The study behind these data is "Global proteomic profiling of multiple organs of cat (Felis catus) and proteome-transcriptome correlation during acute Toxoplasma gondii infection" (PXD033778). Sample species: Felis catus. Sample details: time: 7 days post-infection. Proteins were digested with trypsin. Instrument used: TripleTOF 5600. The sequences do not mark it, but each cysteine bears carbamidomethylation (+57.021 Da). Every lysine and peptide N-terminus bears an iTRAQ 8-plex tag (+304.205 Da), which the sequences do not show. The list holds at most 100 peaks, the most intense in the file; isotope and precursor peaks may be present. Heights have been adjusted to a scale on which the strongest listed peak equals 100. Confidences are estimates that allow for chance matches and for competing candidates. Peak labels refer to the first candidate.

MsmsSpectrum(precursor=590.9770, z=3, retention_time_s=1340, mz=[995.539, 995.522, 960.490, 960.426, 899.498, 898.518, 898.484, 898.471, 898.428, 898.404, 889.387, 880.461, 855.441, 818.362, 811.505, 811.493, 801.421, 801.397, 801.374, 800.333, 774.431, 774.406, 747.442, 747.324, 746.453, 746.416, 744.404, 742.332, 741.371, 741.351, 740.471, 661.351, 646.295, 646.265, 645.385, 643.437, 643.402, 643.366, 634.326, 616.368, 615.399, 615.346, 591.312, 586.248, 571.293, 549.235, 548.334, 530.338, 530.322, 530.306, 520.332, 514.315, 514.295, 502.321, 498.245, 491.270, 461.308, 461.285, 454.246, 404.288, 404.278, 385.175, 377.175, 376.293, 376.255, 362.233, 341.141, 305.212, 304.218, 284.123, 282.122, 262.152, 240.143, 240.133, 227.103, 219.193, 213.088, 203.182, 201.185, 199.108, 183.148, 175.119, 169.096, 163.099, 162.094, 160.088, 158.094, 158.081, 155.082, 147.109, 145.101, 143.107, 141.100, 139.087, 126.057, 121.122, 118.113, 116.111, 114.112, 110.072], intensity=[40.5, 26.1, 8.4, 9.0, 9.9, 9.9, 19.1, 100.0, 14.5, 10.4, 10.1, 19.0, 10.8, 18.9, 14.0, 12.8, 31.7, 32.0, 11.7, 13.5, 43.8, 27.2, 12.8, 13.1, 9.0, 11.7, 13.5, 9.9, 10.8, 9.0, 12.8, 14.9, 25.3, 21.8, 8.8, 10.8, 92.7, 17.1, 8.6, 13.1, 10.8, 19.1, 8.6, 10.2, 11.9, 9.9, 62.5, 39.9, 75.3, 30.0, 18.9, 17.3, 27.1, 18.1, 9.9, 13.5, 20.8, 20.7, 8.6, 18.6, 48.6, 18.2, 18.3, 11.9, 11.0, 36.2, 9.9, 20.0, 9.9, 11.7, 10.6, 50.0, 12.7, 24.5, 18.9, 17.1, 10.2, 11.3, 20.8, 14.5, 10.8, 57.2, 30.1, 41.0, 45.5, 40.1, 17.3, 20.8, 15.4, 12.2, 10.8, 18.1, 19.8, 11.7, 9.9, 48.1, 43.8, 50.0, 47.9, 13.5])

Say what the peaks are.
{"175.119": "y1 +R", "262.152": "y2 +S", "377.175": "y3 +D", "549.235": "y5 +GD", "646.265": "y6 +P", "747.324": "y7 +T", "818.362": "y8 +A", "889.387": "y9 +A", "960.426": "y10 +A", "362.233": "b1 +G", "530.322": "b3 +PA", "643.402": "b4 +L", "740.471": "b5 +P", "811.493": "b6 +A", "158.094": "y1-NH3", "502.321": "a3", "240.133": "int. PAA", "305.212": "tag ion", "114.112": "reporter", "116.111": "reporter", "118.113": "reporter", "121.122": "reporter"}

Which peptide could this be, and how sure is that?
GPALPAAAATPGDDSR
Reliability: 99%
Other candidates: none close
Probable second peptide in the scan: VGSPEPPGETPIER (3+), giving y4 514.295, b3 548.334, y5 615.346, b4 645.385, b5 774.431